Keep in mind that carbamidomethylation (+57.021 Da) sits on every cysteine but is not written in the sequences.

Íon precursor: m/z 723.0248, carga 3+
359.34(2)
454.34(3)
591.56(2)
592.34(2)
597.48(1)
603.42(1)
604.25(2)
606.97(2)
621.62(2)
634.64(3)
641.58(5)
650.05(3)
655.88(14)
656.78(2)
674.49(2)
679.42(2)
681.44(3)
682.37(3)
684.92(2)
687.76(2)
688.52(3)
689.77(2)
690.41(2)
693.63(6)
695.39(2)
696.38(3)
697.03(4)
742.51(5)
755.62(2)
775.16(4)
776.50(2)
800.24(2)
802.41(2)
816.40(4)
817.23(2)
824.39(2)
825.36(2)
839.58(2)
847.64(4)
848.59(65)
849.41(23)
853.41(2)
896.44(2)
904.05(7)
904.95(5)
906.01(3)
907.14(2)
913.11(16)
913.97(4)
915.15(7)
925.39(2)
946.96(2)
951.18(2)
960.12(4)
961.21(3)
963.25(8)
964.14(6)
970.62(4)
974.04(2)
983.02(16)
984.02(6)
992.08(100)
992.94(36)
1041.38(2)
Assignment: AIGTEPDSDVLSEIM[+15.9949]HSFAK[+4.0251] 0.90
Elemental formula: C93H143[2H]4N23O34S | Share of listed intensity explained: 50% | Cleavages seen: 5 of 19 | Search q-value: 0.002 | Protein match: Importin-5 (IPO5, O00410) | Protein positions: 756-775 | Organism: Homo sapiens | Measured neutral mass: 2166.053 Da | Residues whose order the peaks leave open: A1-I2, G3-T4, P6-D7, S8-D9, V10-K20
Assignments:
  641.58 y11^2+
  655.88 y18-H2O^3+
  742.51 y13^2+
  848.59 y15^2+
  913.11 y16^2+
  983.02 y18-H2O^2+
  992.08 y18^2+

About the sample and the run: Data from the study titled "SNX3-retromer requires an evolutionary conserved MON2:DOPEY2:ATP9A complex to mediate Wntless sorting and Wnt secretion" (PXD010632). Taxonomy: Homo sapiens. Experimental condition: strain: RPE-1; material: cell lysate; extract: GFP nanotrap immunoprecipitation; silac channels: GFP (light), GFP-SNX3 (medium), GFP-SNX12 (heavy). Protein cleavage by trypsin. Mass spectrometer LTQ Orbitrap Velos, fragmentation CID. Fragments were measured at unit resolution, so match them within 0.5 m/z.